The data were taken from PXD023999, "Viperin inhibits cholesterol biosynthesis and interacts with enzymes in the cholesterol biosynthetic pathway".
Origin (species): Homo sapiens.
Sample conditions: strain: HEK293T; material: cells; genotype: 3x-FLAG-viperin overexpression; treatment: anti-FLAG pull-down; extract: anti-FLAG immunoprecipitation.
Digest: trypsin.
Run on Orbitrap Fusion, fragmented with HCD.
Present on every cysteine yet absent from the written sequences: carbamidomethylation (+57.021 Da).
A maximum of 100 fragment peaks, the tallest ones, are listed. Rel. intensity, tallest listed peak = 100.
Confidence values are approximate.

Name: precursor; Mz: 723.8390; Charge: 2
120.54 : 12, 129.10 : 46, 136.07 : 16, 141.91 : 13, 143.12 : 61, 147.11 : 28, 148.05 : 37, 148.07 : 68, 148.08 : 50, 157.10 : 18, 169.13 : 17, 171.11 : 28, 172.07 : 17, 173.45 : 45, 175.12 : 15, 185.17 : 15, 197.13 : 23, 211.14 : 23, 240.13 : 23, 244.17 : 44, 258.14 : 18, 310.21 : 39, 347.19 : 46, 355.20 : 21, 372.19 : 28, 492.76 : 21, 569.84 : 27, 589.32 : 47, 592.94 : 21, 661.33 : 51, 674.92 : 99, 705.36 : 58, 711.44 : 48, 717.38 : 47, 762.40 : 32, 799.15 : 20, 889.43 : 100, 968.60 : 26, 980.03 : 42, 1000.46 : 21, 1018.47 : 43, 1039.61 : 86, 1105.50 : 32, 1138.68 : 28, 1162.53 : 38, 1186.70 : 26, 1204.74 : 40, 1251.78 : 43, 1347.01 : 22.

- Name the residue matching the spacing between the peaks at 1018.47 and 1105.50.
  The spacing comes out at 87.03. That corresponds to serine (S), residue mass 87.03.

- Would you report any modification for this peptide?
  The answer is no.

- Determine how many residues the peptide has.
  Number of residues: 15.

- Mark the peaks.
  129.10 [y1-H2O], 143.12 [a2], 147.11 [y1], 171.11 [b2], 258.14 [y2-H2O], 347.19 [y3], 589.32 [y5], 717.38 [y7], 889.43 [y9], 1000.46 [y10-H2O], 1018.47 [y10], 1105.50 [y11], 1162.53 [y12]

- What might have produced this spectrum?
  GINGSEGDGAEIAEK
Posterior probability: 99%

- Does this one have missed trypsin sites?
  Count: 0.

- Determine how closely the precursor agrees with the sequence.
  Theory gives m/z 723.8390; the error is then 0.0 ppm.

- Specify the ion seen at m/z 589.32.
  At m/z 589.32: y5, corresponding to the last 5 residues (EIAEK), charge 1+.

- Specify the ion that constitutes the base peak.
  Peak at m/z 889.43, assigned y9: the last 9 residues (GDGAEIAEK), charge 1+.